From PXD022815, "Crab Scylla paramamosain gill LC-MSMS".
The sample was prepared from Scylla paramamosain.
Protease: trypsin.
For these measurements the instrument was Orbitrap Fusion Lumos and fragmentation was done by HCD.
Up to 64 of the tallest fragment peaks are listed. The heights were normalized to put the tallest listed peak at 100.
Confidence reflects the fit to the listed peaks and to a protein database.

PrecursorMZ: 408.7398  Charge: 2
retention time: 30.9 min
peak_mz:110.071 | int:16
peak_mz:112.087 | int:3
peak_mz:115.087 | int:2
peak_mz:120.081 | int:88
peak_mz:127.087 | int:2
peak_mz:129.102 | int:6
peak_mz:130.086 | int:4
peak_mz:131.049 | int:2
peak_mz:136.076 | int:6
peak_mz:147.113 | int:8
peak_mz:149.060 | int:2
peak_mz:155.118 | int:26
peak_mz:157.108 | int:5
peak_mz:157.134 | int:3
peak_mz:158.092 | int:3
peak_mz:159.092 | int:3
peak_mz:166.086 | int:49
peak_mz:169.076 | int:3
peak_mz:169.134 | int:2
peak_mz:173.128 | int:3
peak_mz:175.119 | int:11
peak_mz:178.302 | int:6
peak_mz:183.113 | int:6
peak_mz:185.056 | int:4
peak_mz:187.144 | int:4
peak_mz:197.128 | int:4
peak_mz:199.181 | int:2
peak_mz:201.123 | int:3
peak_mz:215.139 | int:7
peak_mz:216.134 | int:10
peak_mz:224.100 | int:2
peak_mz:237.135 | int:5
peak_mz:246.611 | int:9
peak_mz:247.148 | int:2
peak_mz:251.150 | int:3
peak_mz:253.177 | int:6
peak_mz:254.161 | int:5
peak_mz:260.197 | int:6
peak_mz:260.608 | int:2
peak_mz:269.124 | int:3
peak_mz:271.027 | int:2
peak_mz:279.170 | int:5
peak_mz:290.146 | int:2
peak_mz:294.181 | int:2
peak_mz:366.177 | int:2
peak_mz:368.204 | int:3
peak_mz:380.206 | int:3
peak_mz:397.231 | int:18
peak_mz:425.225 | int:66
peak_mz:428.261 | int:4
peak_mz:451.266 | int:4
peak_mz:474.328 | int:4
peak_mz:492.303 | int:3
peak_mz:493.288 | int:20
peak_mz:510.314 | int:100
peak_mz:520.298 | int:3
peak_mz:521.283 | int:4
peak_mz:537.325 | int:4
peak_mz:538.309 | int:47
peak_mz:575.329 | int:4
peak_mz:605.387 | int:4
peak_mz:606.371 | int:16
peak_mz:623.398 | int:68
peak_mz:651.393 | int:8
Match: RPNGLLF (prob. 0.95)
Modifications: none
Elemental formula: C38H61N11O9
Backbone bonds with an ion: 5 of 6
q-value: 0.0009
Protein match: Basement membrane-specific heparan sulfate proteoglycan core protein (O3P69_003490, A0AAW0UMJ9)
Position in protein: 2577-2583
Taxon: Scylla paramamosain
Measured neutral mass: 815.465 Da
Matched peaks:
peak_mz:110.071 | int:16 | label:?
peak_mz:112.087 | int:3 | label:imm(R-NH3)
peak_mz:115.087 | int:2 | label:?
peak_mz:120.081 | int:88 | label:imm(F)
peak_mz:127.087 | int:2 | label:?
peak_mz:129.102 | int:6 | label:?
peak_mz:130.086 | int:4 | label:?
peak_mz:131.049 | int:2 | label:?
peak_mz:136.076 | int:6 | label:?
peak_mz:147.113 | int:8 | label:?
peak_mz:149.060 | int:2 | label:?
peak_mz:155.118 | int:26 | label:?
peak_mz:157.108 | int:5 | label:?
peak_mz:157.134 | int:3 | label:?
peak_mz:158.092 | int:3 | label:?
peak_mz:159.092 | int:3 | label:?
peak_mz:166.086 | int:49 | label:y1
peak_mz:169.076 | int:3 | label:?
peak_mz:169.134 | int:2 | label:?
peak_mz:173.128 | int:3 | label:?
peak_mz:175.119 | int:11 | label:?
peak_mz:178.302 | int:6 | label:?
peak_mz:183.113 | int:6 | label:?
peak_mz:185.056 | int:4 | label:?
peak_mz:187.144 | int:4 | label:?
peak_mz:197.128 | int:4 | label:?
peak_mz:199.181 | int:2 | label:?
peak_mz:201.123 | int:3 | label:?
peak_mz:215.139 | int:7 | label:?
peak_mz:216.134 | int:10 | label:?
peak_mz:224.100 | int:2 | label:?
peak_mz:237.135 | int:5 | label:b2-NH3
peak_mz:246.611 | int:9 | label:?
peak_mz:247.148 | int:2 | label:?
peak_mz:251.150 | int:3 | label:?
peak_mz:253.177 | int:6 | label:?
peak_mz:254.161 | int:5 | label:b2
peak_mz:260.197 | int:6 | label:?
peak_mz:260.608 | int:2 | label:?
peak_mz:269.124 | int:3 | label:internal PNG
peak_mz:271.027 | int:2 | label:?
peak_mz:279.170 | int:5 | label:y2
peak_mz:290.146 | int:2 | label:?
peak_mz:294.181 | int:2 | label:?
peak_mz:366.177 | int:2 | label:?
peak_mz:368.204 | int:3 | label:b3
peak_mz:380.206 | int:3 | label:?
peak_mz:397.231 | int:18 | label:a4
peak_mz:425.225 | int:66 | label:b4
peak_mz:428.261 | int:4 | label:?
peak_mz:451.266 | int:4 | label:?
peak_mz:474.328 | int:4 | label:?
peak_mz:492.303 | int:3 | label:?
peak_mz:493.288 | int:20 | label:?
peak_mz:510.314 | int:100 | label:a5
peak_mz:520.298 | int:3 | label:b5-H2O
peak_mz:521.283 | int:4 | label:b5-NH3
peak_mz:537.325 | int:4 | label:?
peak_mz:538.309 | int:47 | label:b5
peak_mz:575.329 | int:4 | label:?
peak_mz:605.387 | int:4 | label:?
peak_mz:606.371 | int:16 | label:?
peak_mz:623.398 | int:68 | label:a6
peak_mz:651.393 | int:8 | label:b6